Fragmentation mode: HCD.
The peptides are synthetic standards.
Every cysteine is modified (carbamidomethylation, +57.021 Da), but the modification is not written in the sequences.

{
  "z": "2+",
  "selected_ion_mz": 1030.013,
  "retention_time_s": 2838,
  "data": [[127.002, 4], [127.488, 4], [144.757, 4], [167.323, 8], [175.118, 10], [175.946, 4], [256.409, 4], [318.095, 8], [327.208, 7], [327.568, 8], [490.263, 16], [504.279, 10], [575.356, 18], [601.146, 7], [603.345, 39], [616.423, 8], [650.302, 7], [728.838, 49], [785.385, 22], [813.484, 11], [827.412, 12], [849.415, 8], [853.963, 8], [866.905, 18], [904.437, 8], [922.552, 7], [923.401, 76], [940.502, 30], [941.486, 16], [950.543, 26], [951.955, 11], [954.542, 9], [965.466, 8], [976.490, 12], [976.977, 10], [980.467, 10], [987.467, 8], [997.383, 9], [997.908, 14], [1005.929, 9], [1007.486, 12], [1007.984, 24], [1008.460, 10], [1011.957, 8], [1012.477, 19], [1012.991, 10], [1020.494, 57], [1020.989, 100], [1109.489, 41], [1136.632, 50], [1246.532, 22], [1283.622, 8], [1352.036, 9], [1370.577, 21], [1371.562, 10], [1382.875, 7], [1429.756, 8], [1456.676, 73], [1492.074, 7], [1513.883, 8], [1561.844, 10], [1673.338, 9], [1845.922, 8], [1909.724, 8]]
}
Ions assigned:
mz,ion
175.118,y1 +R
923.401,y7
1109.489,y8 +W
1246.532,y9 +H
1456.676,y11 +PL
728.838,y11++
785.385,y12++ +L
866.905,y13++ +Y
1845.922,y14 +I
951.955,y15++ +G
980.467,y16++ +G
327.208,b4
490.263,b5 +Y
603.345,b6 +L
813.484,b8 +PL
950.543,b9 +H
1136.632,b10 +W
1561.844,b14
575.356,a6
922.552,a9
1020.989,precursor-H2O++
Top hit: VGGIYLPLHWPAQECYR - 99%
Molecular formula: C96H139N25O24S; Share of listed intensity explained: 57%; Residues the ladder does not order: P7-L8, P11-E14, C15-Y16